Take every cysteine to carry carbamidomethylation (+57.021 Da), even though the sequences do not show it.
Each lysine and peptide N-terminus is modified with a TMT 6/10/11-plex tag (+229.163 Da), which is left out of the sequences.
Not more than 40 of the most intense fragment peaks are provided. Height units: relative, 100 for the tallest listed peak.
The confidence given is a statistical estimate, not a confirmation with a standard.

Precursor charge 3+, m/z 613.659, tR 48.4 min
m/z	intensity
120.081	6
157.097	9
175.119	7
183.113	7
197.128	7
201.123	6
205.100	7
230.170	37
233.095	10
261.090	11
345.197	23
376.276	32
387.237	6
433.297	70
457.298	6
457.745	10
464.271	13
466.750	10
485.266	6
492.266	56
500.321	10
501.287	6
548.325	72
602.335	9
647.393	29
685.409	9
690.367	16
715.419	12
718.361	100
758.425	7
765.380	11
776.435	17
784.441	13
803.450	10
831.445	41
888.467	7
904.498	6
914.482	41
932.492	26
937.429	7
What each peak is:
120.08 → immonium F
205.10 → internal TM-28
230.17 → tag ion
233.10 → internal TM
261.09 → internal ME
345.20 → b1
376.28 → y1
433.30 → y2
464.27 → a2
492.27 → b2
548.33 → y3
647.39 → y4
690.37 → a4
718.36 → b4
758.43 → y5-18
776.44 → y5
803.45 → a5
831.45 → b5
904.50 → a6
914.48 → b6-18
932.49 → b6
Likeliest peptide: DFPELTMEVDGK (99%)
Elemental formula: C76[13C]8H133N15[15N]2O26S
Theoretical neutral mass: 1837.9537 Da
Cleavages seen: 10 of 11
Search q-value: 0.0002
Neutral mass: 1837.955 Da

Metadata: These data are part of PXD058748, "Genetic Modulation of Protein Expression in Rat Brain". Taxon: Rattus norvegicus. Conditions of this sample: material: whole brain. The proteins had been digested by trypsin. Tandem mass spectra were obtained on Orbitrap Fusion by means of HCD fragmentation.